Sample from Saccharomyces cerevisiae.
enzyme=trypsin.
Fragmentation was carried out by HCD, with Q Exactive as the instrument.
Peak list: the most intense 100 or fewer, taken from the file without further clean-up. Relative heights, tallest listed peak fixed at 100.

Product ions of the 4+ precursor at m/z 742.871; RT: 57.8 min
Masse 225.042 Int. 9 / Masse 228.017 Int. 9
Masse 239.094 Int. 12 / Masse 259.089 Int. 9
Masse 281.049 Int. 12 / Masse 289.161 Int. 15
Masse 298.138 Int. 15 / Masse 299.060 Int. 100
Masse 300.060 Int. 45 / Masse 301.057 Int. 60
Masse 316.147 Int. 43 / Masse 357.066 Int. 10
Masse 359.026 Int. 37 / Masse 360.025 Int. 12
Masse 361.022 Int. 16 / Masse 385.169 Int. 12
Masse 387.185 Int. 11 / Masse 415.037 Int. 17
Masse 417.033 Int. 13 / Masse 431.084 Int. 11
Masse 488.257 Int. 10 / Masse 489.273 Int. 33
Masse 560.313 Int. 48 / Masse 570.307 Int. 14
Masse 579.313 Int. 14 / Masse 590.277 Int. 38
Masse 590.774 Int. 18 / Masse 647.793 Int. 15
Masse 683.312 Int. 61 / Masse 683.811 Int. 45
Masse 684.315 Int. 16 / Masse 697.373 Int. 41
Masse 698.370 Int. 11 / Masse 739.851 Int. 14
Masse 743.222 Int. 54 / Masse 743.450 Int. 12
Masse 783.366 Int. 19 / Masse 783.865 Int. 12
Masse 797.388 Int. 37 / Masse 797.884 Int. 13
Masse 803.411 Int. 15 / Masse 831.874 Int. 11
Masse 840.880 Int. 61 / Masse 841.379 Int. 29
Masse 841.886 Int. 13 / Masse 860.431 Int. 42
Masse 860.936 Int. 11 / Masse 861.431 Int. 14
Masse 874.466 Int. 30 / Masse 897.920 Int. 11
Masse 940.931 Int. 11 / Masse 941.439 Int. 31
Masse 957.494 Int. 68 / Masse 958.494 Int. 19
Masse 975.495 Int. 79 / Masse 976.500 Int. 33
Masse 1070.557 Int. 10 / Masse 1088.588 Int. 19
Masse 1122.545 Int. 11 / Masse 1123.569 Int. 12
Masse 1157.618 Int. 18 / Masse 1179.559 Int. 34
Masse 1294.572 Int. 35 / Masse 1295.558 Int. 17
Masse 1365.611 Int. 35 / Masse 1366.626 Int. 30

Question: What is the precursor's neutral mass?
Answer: 2967.455 Da [(m/z − 1.00728) × 4].

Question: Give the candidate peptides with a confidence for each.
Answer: KTLSNATSATISIDSLADGFDYHASINR
Confidence in the match: near certain

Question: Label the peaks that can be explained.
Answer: b10 975.495, b10-H2O 957.494, y15++ 840.880, y12++ 683.312, y5 560.313, y12++ iso1 683.811, SID internal 316.147, y7 860.431, y6 697.373, y10++ 590.277, y12 1365.611, y11 1294.572, y10 1179.559, b10 iso1 976.500, y4 489.273, b9 874.466, y12 iso1 1366.626, y15++ iso1 841.379, b10-H2O iso1 958.494, b11 1088.588, y14++ 783.366, y10++ iso1 590.774, b12-H2O 1157.618, y12++ iso2 684.315, y2 289.161, SID-H2O internal 298.138, y11++ 647.793, b12-H2O++ 579.313, y13++ 739.851, y7 iso1 861.431, y15++ iso2 841.886, y14++ iso1 783.865, y15-H2O++ 831.874, y6 iso1 698.370, DSLA internal 387.185, y17++ 940.931, b10++ 488.257

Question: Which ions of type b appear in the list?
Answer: b9, b10 and b11.